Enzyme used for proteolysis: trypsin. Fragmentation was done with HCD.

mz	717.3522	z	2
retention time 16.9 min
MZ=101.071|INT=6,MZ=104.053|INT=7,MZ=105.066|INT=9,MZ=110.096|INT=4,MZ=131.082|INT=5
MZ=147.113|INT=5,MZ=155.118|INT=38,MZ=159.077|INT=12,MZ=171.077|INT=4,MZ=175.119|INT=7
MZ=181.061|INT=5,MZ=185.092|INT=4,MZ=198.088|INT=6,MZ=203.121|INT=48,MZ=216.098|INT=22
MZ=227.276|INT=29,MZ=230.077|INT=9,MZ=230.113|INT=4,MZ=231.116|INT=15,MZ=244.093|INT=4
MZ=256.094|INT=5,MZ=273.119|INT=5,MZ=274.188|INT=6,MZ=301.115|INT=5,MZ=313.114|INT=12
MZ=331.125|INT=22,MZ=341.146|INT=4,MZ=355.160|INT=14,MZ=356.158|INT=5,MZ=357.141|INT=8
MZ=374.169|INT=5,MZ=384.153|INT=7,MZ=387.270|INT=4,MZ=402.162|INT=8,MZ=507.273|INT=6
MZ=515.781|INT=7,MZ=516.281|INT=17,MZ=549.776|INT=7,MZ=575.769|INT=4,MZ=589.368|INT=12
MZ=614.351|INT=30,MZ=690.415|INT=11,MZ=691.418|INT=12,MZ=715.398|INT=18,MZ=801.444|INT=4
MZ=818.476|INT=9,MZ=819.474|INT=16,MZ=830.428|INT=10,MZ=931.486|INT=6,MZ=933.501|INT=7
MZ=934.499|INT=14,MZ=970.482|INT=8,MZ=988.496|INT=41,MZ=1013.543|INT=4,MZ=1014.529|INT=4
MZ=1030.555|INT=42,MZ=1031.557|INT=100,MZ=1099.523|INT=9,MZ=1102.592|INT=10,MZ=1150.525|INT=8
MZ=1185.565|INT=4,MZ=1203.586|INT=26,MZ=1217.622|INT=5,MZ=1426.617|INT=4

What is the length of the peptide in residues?
Number of residues: 13.

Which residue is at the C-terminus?
Lysine, K.

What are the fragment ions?
147.113 [y1+]; 614.351 [y5+]; 715.398 [y6+]; 830.428 [y7+]; 988.496 [y9+]; 1203.586 [y11+]; 231.116 [b2+]; 970.482 [y9-H2O+]; 1099.523 [y10-NH3+]; 549.776 [y10-H2O++]; 1185.565 [y11-H2O+]; 203.121 [a2+]; 273.119 [int(SQG)]; 355.160 [int(PEQ)]; 374.169 [int(SQGT)]; 402.162 [int(QGTD)]; 101.071 [imm Q]; 104.053 [imm M]

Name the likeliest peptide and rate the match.
1. VMSQGTDTPEQLK (prob. 99%)

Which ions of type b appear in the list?
b2.